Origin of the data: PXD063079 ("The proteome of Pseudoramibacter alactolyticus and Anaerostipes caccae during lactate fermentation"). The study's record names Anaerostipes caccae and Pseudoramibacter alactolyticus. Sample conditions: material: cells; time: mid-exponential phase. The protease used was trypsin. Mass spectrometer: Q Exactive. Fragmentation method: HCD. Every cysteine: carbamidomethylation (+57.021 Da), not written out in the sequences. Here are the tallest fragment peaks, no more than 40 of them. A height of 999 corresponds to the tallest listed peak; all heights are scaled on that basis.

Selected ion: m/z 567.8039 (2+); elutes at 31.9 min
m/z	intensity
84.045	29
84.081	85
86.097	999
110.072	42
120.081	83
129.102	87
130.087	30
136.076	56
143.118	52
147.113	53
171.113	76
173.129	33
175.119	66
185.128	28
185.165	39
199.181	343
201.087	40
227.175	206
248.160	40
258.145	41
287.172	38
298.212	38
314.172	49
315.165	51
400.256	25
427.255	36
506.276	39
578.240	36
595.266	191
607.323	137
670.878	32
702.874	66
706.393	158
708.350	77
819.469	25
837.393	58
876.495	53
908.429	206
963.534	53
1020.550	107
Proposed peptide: ILAEIPYCR 0.99
Mods: only the fixed ones
Precursor mass error: +2.6 ppm
Share of listed intensity explained: 63%
Backbone bonds with an ion: 5 of 8
Organism: Anaerostipes caccae
Precursor neutral mass: 1133.593 Da
Annotation: 84.045 is E-18 immonium | 86.097 is L/I immonium | 136.076 is Y immonium | 175.119 is y1 | 185.128 is internal LA | 199.181 is a2 | 201.087 is internal AE | 227.175 is b2 | 298.212 is b3 | 314.172 is internal LAE | 427.255 is b4 | 578.240 is y4-17 | 595.266 is y4 | 708.350 is y5 | 837.393 is y6 | 908.429 is y7
Likely co-fragmented peptide: IGSGLVTTMVR, charge 2, m/z 567.32; its peaks: 171.113 is b2 | 258.145 is b3 | 315.165 is b4 | 506.276 is y4 | 607.323 is y5 | 706.393 is y6 | 876.495 is y8 | 963.534 is y9 | 1020.550 is y10